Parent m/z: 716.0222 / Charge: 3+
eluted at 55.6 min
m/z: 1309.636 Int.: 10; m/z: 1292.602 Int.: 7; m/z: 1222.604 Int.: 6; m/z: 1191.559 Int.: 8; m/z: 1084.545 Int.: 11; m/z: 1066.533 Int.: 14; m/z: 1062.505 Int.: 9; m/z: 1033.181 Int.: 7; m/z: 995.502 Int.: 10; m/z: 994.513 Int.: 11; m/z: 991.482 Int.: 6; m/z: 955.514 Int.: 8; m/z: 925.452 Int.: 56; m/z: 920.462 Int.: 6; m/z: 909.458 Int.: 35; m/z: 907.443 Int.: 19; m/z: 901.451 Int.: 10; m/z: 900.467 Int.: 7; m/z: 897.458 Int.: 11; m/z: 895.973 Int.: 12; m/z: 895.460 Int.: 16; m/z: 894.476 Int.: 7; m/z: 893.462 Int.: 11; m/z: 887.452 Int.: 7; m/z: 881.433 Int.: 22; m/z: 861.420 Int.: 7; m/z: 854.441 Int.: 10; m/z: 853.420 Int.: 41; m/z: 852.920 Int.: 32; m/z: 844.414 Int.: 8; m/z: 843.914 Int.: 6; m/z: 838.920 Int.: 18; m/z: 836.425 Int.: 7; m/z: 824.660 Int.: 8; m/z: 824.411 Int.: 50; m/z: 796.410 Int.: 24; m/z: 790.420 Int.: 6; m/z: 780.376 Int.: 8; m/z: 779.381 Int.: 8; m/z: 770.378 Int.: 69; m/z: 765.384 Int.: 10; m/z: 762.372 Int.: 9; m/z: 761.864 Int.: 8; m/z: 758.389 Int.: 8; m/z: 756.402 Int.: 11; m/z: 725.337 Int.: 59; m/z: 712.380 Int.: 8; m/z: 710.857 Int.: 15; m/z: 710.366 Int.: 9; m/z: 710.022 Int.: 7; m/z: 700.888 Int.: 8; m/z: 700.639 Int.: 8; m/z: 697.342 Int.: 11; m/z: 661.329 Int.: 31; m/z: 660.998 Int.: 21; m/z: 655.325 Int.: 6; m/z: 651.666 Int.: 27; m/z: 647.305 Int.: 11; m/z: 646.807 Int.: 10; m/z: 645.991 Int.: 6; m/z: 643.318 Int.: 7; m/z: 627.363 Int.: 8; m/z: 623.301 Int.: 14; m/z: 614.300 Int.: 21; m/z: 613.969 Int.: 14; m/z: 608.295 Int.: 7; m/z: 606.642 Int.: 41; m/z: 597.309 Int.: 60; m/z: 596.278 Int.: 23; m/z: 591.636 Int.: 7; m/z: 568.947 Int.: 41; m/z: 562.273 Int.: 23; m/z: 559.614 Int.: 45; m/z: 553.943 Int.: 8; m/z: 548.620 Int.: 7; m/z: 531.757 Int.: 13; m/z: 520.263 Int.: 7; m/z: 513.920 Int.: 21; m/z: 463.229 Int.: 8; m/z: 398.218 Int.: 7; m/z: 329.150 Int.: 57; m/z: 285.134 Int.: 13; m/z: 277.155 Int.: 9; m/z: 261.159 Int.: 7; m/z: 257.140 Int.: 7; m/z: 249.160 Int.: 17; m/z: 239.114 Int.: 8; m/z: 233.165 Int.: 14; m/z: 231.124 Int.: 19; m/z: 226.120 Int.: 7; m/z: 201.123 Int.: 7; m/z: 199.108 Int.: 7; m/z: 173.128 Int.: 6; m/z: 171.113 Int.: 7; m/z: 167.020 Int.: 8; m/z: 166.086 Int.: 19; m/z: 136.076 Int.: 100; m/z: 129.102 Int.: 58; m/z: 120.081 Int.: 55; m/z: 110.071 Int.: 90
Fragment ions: 110.071 [Imm-H]; 120.081 [Imm-F]; 136.076 [Imm-Y]; 166.086 [y1+]; 173.128 [internal-VT-CO]; 201.123 [internal-VT]; 233.165 [internal-FI-CO]; 239.114 [internal-TH]; 249.160 [internal-IY-CO]; 257.140 [internal-HF-CO]; 261.159 [internal-FI]; 277.155 [internal-IY]; 285.134 [internal-HF]; 329.150 [y2+]; 398.218 [internal-HFI]; 463.229 [b8++]; 531.757 [b9++]; 562.273 [b5+]; 596.278 [b10++]; 646.807 [b11++]; 647.305 [b11++ isotope]; 697.342 [a6+]; 710.022 [p-H2O+++]; 710.857 [b12++]; 725.337 [b6+]; 770.378 [b13-H2O++]; 779.381 [b13++]; 796.410 [a7+]; 824.411 [b7+]; 836.425 [y13++]; 843.914 [b14-H2O++]; 844.414 [b14-NH3++]; 852.920 [b14++]; 853.420 [b14++ isotope]; 854.441 [y6+]; 897.458 [a8+]; 900.467 [b15-H2O++]; 907.443 [b8-H2O+]; 909.458 [b15++]; 925.452 [b8+]; 955.514 [y7+]; 1062.505 [b9+]; 1066.533 [y8-H2O+]; 1084.545 [y8+]; 1191.559 [b10+]; 1292.602 [b11+]
Proposed sequence: RNFGSYVTHETKHFIYF
Estimated confidence: 0.99
PTMs: none | Chemical formula: C102H140N26O26 | Matched intensity: 57% | Measured neutral mass: 2145.045 Da | Order not shown by the fragments: R1-G4

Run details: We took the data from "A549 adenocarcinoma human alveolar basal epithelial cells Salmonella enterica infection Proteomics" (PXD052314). Species in the dataset: Escherichia coli and Homo sapiens. Sample details: strain: A549; material: cells. Proteolytic digestion was not part of the sample preparation. The spectra come from Orbitrap Exploris 480, and fragmentation was by HCD.